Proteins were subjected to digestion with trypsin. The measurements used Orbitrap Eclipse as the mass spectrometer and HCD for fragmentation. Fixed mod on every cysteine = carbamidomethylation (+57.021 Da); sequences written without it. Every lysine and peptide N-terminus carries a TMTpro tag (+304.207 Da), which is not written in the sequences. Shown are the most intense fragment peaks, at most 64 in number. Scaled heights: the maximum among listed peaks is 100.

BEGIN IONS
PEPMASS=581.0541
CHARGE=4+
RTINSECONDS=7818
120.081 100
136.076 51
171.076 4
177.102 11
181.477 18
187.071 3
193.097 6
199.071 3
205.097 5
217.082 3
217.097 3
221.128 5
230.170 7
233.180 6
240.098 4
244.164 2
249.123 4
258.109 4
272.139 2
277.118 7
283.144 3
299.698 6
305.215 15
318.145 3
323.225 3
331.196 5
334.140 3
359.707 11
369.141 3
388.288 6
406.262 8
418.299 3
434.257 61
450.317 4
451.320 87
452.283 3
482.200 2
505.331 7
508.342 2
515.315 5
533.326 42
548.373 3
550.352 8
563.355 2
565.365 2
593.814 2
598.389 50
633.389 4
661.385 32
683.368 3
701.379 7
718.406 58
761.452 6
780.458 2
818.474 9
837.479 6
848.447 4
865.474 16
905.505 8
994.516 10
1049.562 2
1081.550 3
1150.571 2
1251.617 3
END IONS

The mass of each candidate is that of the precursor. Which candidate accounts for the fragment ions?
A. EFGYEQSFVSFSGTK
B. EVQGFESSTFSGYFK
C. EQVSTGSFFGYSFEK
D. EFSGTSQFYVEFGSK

EVQGFESSTFSGYFK, choice B. b and y ion matches: 2 for A, 13 for B, 3 for C and 2 for D.

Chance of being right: 99%
Marked peaks: {"y1": 451.320, "y2": 598.389, "y2^2+": 299.698, "y3": 761.452, "y4": 818.474, "y5": 905.505, "b1": 434.257, "b2": 533.326, "b3": 661.385, "b4": 718.406, "b5": 865.474, "b6": 994.516, "b7": 1081.550, "b2-18": 515.315, "b4-17": 701.379, "b5-17": 848.447, "b8-18": 1150.571, "b9-18": 1251.617, "a1": 406.262, "a2": 505.331, "a3": 633.389, "a5": 837.479, "internal-GF-28": 177.102, "internal-ES-18": 199.071, "internal-GF": 205.097, "internal-ES": 217.082, "internal-TF-28": 221.128, "internal-TF": 249.123, "internal-FE": 277.118, "internal-GFE": 334.140, "Imm-F": 120.081, "Imm-Y": 136.076, "whole tag": 305.215}